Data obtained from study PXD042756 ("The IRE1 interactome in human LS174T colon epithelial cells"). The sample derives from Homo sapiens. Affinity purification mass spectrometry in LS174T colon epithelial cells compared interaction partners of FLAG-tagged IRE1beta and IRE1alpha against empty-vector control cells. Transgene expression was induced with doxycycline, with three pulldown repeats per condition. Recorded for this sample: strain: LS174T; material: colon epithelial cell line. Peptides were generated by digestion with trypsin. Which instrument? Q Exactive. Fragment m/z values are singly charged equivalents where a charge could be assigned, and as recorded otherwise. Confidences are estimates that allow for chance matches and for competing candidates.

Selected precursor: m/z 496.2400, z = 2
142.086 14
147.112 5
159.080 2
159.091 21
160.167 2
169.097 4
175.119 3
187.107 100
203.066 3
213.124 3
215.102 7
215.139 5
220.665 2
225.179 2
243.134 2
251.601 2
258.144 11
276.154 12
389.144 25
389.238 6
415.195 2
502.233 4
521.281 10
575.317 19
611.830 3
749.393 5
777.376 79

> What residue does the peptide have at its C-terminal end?
K, that is, lysine.

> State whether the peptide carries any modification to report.
No, nothing to report.

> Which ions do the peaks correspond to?
147.112 is y1+; 276.154 is y2+; 389.238 is y3+; 575.317 is y4+; 777.376 is y6+; 215.102 is b2+; 258.144 is y2-H2O+; 187.107 is a2+; 203.066 is int SD; 215.139 is int LE-CO; 243.134 is int LE; 389.144 is int SDW; 415.195 is int DWL; 159.091 is W immonium

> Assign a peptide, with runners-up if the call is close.
1) DVSDWLEK: almost certain

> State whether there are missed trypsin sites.
None present.